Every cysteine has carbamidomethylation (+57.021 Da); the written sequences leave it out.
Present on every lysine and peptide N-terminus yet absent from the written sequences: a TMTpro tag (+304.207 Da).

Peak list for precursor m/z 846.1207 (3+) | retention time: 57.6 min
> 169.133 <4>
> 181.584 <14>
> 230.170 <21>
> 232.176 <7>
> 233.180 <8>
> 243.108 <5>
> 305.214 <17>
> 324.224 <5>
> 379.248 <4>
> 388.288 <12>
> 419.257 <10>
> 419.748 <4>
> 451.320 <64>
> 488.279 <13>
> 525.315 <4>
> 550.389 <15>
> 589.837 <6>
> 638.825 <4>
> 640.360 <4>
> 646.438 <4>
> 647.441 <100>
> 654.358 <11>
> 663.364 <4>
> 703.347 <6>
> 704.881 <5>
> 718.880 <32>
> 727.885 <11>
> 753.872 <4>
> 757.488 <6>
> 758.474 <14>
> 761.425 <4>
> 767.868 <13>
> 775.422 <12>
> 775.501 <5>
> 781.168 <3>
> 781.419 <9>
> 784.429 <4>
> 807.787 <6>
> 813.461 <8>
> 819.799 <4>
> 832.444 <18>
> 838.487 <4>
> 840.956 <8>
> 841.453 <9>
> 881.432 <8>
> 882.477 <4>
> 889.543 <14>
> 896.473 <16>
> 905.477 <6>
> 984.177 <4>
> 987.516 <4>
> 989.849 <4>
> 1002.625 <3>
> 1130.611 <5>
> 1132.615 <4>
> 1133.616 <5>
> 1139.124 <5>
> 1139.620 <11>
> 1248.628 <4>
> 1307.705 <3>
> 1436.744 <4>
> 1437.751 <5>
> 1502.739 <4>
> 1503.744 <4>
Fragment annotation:
| m/z | ion |
|---|---|
| 451.320 | y1+ +K |
| 550.389 | y2+ +V |
| 647.441 | y3+ +P |
| 324.224 | y3++ |
| 775.501 | y4+ +Q |
| 889.543 | y5+ +N |
| 1002.625 | y6+ +I |
| 419.257 | b1+ +N |
| 638.825 | b5++ |
| 703.347 | b6++ +E |
| 767.868 | b7++ +E |
| 881.432 | b9++ +IN |
| 757.488 | y4-H2O+ |
| 758.474 | y4-NH3+ |
| 488.279 | b2-H3PO4+ |
| 525.315 | b4-H3PO4++ |
| 589.837 | b5-H3PO4++ |
| 1307.705 | b6-H3PO4+ |
| 654.358 | b6-H3PO4++ |
| 1436.744 | b7-H3PO4+ |
| 718.880 | b7-H3PO4++ |
| 775.422 | b8-H3PO4++ |
| 832.444 | b9-H3PO4++ |
| 896.473 | b10-H3PO4++ |
| 813.461 | precursor-H3PO4+++ |
| 243.108 | int(NQ) |
| 305.214 | tag ion |
| 1437.751 | b7-H3PO4+ M+1 |
Putative peptide: NS[+79.9663]KEEEEINQPVK (prob. 0.99)
Modifications: phosphorylation on S2
Calculated monoisotopic mass: 2535.3403 Da
Precursor mass error: -0.0 ppm
Intensity explained: 66%
Protein: Uncharacterized protein (PF3D7_0821400, Q8IB48)
Protein positions: 18-30
Organism: Plasmodium falciparum
Measured neutral mass: 2535.340 Da
Cleavage: one end was not made by the enzyme
Order taken from the database: S2-E5

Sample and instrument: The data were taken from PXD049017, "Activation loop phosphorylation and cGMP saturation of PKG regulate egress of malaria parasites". The material is from Plasmodium falciparum 3D7. Recorded for this sample: strain: 3D7; material: schizonts; treatment: compound 2 for 2 h then washout for 15 min; extract: phosphopeptides (SMOAC TiO2 and Fe-NTA), high pH reversed-phase fraction; tmt mix: PKG-GFP control, pkg T695A and pkg T695E lines (rapamycin treated), 3 biological x 2 technical replicates; fraction: 4. Proteolysis was carried out with trypsin. Instrument: Orbitrap Eclipse, HCD.